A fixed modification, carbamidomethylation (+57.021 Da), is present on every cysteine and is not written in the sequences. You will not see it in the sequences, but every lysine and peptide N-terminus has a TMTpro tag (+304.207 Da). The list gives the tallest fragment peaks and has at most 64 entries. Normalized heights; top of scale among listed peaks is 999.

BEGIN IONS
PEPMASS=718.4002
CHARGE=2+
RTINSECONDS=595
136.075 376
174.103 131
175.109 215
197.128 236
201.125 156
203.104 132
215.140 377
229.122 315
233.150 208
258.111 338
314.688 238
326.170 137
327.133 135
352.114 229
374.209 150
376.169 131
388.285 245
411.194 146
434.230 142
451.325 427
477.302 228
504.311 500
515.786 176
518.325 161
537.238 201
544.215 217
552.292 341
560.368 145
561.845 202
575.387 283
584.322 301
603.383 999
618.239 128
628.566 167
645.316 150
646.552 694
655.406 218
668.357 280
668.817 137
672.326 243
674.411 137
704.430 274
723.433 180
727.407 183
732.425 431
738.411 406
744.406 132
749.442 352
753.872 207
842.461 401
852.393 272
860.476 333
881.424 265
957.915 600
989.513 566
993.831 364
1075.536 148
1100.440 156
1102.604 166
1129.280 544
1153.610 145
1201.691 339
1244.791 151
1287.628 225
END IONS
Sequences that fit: {"AQVEQELTTL": "99%"}
Modified residues: only the fixed ones
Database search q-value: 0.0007
Protein match: Plectin (PLEC, Q15149)
Residues: 2319-2328
Peptide ends: one end was not made by the enzyme
Peak annotations: y2-18 215.140; y2 233.150; b2 504.311; a3 575.387; b3 603.383; a4 704.430; b4 732.425; b5-18 842.461; b5 860.476; b6 989.513; b7 1102.604

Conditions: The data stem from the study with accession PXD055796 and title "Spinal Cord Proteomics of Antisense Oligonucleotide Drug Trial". The analysed material came from Homo sapiens. For digestion, trypsin was used. Fragment spectra were generated by HCD and measured on Orbitrap Astral.